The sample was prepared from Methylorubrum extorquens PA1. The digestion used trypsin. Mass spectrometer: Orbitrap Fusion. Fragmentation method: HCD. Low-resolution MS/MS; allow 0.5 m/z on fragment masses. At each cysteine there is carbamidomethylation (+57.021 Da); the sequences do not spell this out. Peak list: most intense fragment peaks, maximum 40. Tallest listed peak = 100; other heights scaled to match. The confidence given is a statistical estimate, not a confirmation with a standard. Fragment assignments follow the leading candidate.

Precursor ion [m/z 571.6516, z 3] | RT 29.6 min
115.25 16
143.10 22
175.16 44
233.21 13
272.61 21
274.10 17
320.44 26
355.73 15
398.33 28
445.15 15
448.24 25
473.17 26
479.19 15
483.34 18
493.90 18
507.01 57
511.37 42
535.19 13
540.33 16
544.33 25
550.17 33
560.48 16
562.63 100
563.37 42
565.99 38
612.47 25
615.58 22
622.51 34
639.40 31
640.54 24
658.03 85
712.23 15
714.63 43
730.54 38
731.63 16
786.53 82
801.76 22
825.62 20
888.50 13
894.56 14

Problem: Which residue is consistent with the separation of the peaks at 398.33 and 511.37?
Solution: That is a gap of 113.04, so it matches leucine or isoleucine (L/I) (residue mass 113.08).

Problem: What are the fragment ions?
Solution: y1 at 175.16, b6²⁺ at 320.44, b7²⁺ at 355.73, b4 at 398.33, y9²⁺ at 445.15, y4 at 473.17, b10-H2O²⁺ or a5 at 483.34, b5 at 511.37, y5 at 544.33, b11²⁺ at 550.17, precursor-H2O³⁺ at 565.99, y6 at 615.58, b6 at 639.40, y7 at 730.54, y7+i at 731.63, b8 at 825.62, y9 at 888.50, b9-H2O at 894.56

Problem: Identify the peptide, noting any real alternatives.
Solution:
#1 RGLAIQADSADAAAVKR: 99%

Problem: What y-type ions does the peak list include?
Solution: y1, y4, y5, y6, y7 and y9.

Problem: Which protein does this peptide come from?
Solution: Putative short-chain dehydrogenase/reductase SDR (TK0001_2285, A0A2N9ANE0), residues 57 to 73 (shared; other genes: 1).